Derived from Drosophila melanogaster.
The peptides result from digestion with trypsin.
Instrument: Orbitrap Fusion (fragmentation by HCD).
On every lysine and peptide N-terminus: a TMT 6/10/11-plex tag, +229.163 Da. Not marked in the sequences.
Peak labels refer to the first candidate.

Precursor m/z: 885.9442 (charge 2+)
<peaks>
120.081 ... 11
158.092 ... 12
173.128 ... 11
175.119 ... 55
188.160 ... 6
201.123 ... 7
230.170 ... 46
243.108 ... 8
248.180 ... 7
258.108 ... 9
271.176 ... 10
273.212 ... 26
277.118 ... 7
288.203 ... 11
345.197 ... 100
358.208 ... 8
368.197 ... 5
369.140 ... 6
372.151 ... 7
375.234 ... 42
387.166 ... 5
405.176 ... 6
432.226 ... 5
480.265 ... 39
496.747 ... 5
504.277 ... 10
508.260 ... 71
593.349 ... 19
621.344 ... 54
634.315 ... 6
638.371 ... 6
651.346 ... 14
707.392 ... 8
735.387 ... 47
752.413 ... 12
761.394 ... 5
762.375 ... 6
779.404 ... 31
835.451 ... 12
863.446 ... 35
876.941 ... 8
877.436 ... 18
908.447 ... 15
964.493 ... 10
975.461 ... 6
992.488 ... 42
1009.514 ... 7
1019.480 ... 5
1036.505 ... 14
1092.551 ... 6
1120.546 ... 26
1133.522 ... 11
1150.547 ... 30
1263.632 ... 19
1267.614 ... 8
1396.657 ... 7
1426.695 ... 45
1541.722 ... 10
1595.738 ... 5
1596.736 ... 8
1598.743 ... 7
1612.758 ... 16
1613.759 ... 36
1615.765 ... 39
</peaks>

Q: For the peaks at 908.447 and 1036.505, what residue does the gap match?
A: The interval measures 128.058 and matches glutamine (Q), residue mass 128.059.

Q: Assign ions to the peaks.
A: 175.119 y1 +R | 288.203 y2 +L | 375.234 y3 +S | 504.277 y4 +E | 651.346 y5 +F | 779.404 y6 +Q | 908.447 y7 +E | 1036.505 y8 +Q | 1150.547 y9 +N | 1263.632 y10 +L | 1426.695 y11 +Y | 345.197 b1 +D | 508.260 b2 +Y | 621.344 b3 +L | 735.387 b4 +N | 863.446 b5 +Q | 992.488 b6 +E | 1120.546 b7 +Q | 1267.614 b8 +F | 1396.657 b9 +E | 158.092 y1-NH3 | 271.176 y2-NH3 | 358.208 y3-NH3 | 634.315 y5-NH3 | 761.394 y6-H2O | 762.375 y6-NH3 | 1019.480 y8-NH3 | 1133.522 y9-NH3 | 975.461 b6-NH3 | 480.265 a2 | 593.349 a3 | 707.392 a4 | 835.451 a5 | 964.493 a6 | 1092.551 a7 | 876.941 p-H2O 2+ | 877.436 p-NH3 2+ | 173.128 internal-SL-CO | 201.123 internal-SL | 243.108 internal-NQ | 258.108 internal-QE | 277.118 internal-FE | 372.151 internal-NQE | 387.166 internal-EQF-H2O | 405.176 internal-EQF | 120.081 imm(F) | 230.170 whole tag

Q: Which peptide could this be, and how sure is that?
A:
* DYLNQEQFESLR - 99%

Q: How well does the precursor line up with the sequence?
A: Computed m/z 885.9466, giving -2.7 ppm error.